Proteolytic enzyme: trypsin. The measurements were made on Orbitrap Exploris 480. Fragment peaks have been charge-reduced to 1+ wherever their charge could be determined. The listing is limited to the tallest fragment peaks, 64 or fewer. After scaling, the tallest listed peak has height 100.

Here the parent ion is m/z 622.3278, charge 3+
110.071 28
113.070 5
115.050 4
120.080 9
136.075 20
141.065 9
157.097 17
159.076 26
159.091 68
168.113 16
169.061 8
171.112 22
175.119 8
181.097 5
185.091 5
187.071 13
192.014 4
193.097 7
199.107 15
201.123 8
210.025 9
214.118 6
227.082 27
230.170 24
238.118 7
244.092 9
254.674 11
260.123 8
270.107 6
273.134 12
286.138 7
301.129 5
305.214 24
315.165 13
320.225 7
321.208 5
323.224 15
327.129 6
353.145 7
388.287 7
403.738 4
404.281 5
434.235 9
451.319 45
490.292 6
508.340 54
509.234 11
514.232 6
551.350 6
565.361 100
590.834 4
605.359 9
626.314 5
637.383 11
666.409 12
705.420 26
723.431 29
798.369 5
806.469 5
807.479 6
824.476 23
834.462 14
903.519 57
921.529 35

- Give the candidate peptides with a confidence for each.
  * VGEGTTVNWPTGTGGK(+304.21), 99%

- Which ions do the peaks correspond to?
  y1	451.32
y2	508.34
y2^2+	254.67
y3	565.36
y4	666.41
y5	723.43
y6	824.48
y7	921.53
b2	157.10
b3	286.14
y5-18	705.42
y6-18	806.47
y6-18^2+	403.74
y7-18	903.52
b7-18	626.31
int GG	115.05
int GT-18	141.07
int GT	159.08
int GE-18	169.06
int PT-28	171.11
int PT-18	181.10
int GE	187.07
int PT	199.11
int TV	201.12
int VN	214.12
int GEG	244.09
int GTT	260.12
int NW-28	273.13
int NW	301.13
int TVN	315.17
W immonium	159.09
cleaved tag	305.21